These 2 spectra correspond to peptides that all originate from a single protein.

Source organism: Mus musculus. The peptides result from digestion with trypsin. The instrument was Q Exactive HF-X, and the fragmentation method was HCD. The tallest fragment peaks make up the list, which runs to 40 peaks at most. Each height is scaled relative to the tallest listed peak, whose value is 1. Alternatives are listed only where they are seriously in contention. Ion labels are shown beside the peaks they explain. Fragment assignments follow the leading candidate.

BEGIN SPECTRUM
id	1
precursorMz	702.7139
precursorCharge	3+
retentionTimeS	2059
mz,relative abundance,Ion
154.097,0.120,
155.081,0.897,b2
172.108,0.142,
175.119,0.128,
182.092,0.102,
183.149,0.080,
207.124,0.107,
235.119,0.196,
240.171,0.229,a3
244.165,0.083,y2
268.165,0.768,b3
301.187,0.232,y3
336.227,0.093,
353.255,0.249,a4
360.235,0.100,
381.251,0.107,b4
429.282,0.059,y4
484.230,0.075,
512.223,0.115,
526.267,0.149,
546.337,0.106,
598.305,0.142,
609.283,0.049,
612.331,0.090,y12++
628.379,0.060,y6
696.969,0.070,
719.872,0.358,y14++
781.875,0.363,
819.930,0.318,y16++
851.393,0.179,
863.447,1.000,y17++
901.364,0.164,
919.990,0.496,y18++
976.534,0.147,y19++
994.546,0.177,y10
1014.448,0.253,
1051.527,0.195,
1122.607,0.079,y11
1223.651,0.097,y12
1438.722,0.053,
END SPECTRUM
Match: GPLLSTVSQTQGHTAAQKGPK 0.99

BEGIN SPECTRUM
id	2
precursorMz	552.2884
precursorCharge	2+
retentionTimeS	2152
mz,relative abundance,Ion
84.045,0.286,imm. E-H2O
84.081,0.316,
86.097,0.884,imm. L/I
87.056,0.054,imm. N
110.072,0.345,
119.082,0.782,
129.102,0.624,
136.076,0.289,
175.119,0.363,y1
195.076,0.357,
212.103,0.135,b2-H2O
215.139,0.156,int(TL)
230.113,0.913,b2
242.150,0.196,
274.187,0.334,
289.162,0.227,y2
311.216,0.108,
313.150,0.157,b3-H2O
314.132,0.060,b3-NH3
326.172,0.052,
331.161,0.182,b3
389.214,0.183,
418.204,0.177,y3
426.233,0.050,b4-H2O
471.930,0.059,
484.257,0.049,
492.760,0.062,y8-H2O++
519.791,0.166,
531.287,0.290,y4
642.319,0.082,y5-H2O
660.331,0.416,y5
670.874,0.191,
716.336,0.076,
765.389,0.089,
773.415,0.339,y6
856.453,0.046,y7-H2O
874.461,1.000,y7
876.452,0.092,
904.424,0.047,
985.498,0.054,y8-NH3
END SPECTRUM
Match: TQTLELENR 0.99

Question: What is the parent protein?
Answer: Kinesin-like protein KIFC1 (Kifc1, Q9QWT9).

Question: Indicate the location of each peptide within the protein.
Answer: GPLLSTVSQTQGHTAAQKGPK (71-91), TQTLELENR (158-166).

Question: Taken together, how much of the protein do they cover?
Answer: They account for 30 of the protein's 674 residues (4%).